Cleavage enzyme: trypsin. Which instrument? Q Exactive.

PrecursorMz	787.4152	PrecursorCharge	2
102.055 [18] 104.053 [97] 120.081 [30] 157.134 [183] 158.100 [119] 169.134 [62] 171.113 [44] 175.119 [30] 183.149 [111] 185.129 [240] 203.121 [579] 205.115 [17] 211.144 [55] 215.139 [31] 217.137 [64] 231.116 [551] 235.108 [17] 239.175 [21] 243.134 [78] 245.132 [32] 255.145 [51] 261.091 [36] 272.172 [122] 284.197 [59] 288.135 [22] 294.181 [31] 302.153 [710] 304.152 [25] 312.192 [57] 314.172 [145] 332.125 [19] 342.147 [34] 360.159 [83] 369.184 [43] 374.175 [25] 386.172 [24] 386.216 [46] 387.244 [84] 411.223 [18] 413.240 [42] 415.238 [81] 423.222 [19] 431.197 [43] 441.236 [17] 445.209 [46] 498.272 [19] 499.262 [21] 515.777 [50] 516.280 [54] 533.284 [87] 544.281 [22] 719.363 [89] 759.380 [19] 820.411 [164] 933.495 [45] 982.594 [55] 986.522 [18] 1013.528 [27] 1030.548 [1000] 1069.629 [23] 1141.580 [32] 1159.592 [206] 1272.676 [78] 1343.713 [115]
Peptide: MVALEPITWFNPR (prob. 99%)
Monoisotopic mass: 1572.8123 Da | Matched intensity: 87% | Backbone bonds with an ion: 11 of 12
Peak identities:
175.119	y1
272.172	y2
386.216	y3
533.284	y4
719.363	y5
820.411	y6
933.495	y7
1030.548	y8
515.777	y8++
1159.592	y9
1272.676	y10
1343.713	y11
231.116	b2
302.153	b3
415.238	b4
544.281	b5
255.145	y2-NH3
1013.528	y8-NH3
1141.580	y9-H2O
203.121	a2
387.244	a4
157.134	int. AL-CO
171.113	int. VA
183.149	int. PI-CO
185.129	int. AL
211.144	int. PI
215.139	int. IT
243.134	int. LE
284.197	int. VAL
288.135	int. TW
294.181	int. PIT-H2O
312.192	int. PIT
314.172	int. ALE
411.223	int. ALEP
413.240	int. VALE
441.236	int. EPIT
498.272	int. PITW
759.380	int. PITWFN
102.055	immonium E
104.053	immonium M
120.081	immonium F
516.280	y8++ iso1